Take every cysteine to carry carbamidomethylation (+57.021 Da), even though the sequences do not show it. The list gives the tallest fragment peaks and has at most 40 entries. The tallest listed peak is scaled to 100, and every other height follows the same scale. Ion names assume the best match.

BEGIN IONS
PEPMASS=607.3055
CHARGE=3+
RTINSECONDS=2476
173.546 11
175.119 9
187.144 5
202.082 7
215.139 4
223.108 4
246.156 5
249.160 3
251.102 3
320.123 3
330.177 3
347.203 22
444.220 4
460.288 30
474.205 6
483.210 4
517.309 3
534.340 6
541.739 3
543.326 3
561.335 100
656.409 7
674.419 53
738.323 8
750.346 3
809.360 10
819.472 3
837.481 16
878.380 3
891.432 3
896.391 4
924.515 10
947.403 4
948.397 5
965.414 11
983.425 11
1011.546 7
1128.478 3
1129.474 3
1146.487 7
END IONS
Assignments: 175.12 y1, 187.14 LT-CO internal, 202.08 b2, 215.14 LT internal, 223.11 SY-CO internal, 246.16 y2, 251.10 SY internal, 330.18 y3-NH3, 347.20 y3, 444.22 b4, 460.29 y4, 483.21 b9-H2O++, 543.33 y5-H2O, 561.34 y5, 656.41 y6-H2O, 674.42 y6, 738.32 b6, 809.36 b7, 819.47 y7-H2O, 837.48 y7, 878.38 b8-H2O, 896.39 b8, 924.52 y8, 965.41 b9-H2O, 983.43 b9, 1011.55 y9, 1128.48 b10-H2O, 1129.47 b10-H2O iso1, 1146.49 b10
Call: SNNKYMASSYLTLTAR
Match confidence: secure, 99%
Mods: none
Molecular formula: C78H126N22O26S
Monoisotopic mass: 1818.8934 Da
Error: +0.7 ppm
Explained intensity: 88%
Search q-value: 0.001
Precursor neutral mass: 1818.895 Da
Termini: one end was not made by the enzyme
Stretches of unproven order: S1-N2, N3-K4, Y5-M6

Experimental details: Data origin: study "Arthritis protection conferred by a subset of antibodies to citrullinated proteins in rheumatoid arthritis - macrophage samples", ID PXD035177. Sample species: Mus musculus. The sample: material: macrophage protein extract; treatment: LPS stimulation overnight; dose: 500 ng/ml LPS; extract: immunoprecipitation with biotinylated monoclonal antibody. Digestion was done with trypsin. Mass spectrometer Orbitrap Fusion Lumos, fragmentation HCD.